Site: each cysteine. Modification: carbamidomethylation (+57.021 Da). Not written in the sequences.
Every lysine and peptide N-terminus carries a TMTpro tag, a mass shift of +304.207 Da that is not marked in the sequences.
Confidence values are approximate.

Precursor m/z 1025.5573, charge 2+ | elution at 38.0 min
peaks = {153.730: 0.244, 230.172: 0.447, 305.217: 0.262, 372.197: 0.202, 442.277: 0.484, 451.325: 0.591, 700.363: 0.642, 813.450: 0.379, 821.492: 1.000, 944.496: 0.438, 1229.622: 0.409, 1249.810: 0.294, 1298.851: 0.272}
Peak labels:
  451.33 y1+
  821.49 y4+
  442.28 b1+
  700.36 b3+
  813.45 b4+
  944.50 b5+
  1229.62 b8+
  305.22 whole tag
Interpretation: HEELMLGDPCLK
Chance of being right: 99%
Mods: only the fixed ones; Molecular formula: C77[13C]14H150N18[15N]4O26S2; Calculated monoisotopic mass: 2049.0884 Da; Precursor mass error: +5.7 ppm; Share of listed intensity explained: 74%; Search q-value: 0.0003

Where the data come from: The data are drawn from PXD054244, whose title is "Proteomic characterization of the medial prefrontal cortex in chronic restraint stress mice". The analysed material came from Mus musculus. Experimental condition: material: medial prefrontal cortex. The protease used was trypsin. The spectra were recorded on Orbitrap Fusion Lumos.